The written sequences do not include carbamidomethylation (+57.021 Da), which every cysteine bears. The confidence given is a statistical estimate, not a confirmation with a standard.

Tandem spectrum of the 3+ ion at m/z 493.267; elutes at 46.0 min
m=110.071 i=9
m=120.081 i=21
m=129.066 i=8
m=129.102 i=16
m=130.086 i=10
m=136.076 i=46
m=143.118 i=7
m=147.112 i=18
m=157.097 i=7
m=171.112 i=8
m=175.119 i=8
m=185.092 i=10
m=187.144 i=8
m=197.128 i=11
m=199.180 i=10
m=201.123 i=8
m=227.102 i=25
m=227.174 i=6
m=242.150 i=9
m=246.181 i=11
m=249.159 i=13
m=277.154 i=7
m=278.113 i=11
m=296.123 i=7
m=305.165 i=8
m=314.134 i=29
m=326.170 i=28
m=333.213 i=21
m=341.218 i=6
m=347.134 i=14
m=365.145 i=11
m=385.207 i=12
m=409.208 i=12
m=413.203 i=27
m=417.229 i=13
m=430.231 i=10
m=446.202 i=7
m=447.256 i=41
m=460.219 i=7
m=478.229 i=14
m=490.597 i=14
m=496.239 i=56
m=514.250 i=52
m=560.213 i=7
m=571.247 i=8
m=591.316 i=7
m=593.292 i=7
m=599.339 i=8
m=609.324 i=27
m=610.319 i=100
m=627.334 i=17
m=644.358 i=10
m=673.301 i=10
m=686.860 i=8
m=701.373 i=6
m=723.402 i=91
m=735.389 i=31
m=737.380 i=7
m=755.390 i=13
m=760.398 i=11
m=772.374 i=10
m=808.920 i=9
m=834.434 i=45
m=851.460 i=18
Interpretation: SPEVTLQLYNSVK, 98%
Modifications: none | Calculated mass: 1476.7824 Da | Intensity explained: 76% | Source protein: Interleukin-12 receptor subunit beta-1 (IL12RB1, P42701) | Protein positions: 126-138 | Organism: Homo sapiens | Observed mass: 1476.779 Da
Peak identities:
147.112: y(1)
246.181: y(2)
333.213: y(3)
447.256: y(4)
610.319: y(5)
723.402: y(6)
851.460: y(7)
185.092: b(2)
314.134: b(3)
413.203: b(4)
514.250: b(5)
627.334: b(6)
755.390: b(7)
129.102: y(1)-H2O
130.086: y(1)-NH3
430.231: y(4)-NH3
593.292: y(5)-NH3
834.434: y(7)-NH3
417.229: y(7)-H2O 2+
296.123: b(3)-H2O
496.239: b(5)-H2O
609.324: b(6)-H2O
737.380: b(7)-H2O
157.097: a(2)
385.207: a(4)
599.339: a(6)
201.123: internal-VT
227.102: internal-PE
242.150: internal-LQ
249.159: internal-LY-CO
277.154: internal-LY
278.113: internal-YN
326.170: internal-PEV
347.134: internal-YNS-H2O
365.145: internal-YNS
478.229: internal-LYNS
136.076: imm Y

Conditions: The sample under study is from Homo sapiens. Enzyme used for proteolysis: trypsin. Spectra were acquired by HCD fragmentation.